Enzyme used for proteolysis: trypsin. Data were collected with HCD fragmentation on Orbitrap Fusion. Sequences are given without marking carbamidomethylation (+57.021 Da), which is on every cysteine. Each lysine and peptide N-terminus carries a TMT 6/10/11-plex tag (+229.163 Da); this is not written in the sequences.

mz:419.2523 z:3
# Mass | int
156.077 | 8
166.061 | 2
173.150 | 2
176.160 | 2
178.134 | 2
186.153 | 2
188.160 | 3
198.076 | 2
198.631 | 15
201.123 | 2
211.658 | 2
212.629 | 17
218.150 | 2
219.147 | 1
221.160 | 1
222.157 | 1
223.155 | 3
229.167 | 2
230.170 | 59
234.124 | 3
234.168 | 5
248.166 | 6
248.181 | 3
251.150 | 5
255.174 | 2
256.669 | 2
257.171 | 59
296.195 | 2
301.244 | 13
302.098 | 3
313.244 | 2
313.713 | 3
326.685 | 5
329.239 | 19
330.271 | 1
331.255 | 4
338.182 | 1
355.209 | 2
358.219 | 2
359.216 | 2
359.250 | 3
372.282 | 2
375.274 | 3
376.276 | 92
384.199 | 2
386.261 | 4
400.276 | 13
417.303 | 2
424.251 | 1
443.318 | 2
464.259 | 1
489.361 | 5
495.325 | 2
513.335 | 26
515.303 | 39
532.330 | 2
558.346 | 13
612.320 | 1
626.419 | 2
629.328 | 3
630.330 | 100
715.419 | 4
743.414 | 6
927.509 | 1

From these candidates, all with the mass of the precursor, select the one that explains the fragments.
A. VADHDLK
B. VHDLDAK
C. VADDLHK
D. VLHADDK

C

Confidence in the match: 0.99
Labelled peaks: b4+ (630.330) | y1+ (376.276) | intact tag (230.170) | y2++ (257.171) | b3+ (515.303) | y2+ (513.335) | b1+ (329.239) | b2+ (400.276) | a1+ (301.244) | b5+ (743.414) | internal LH (251.150) | a5+ (715.419) | y1-NH3+ (359.250) | internal LH-CO (223.155) | internal ADD (302.098) | y3++ (313.713) | a2+ (372.282) | y2-H2O+ (495.325) | y3+ (626.419) | y6+ (927.509) | b4-H2O+ (612.320) | y6++ (464.259)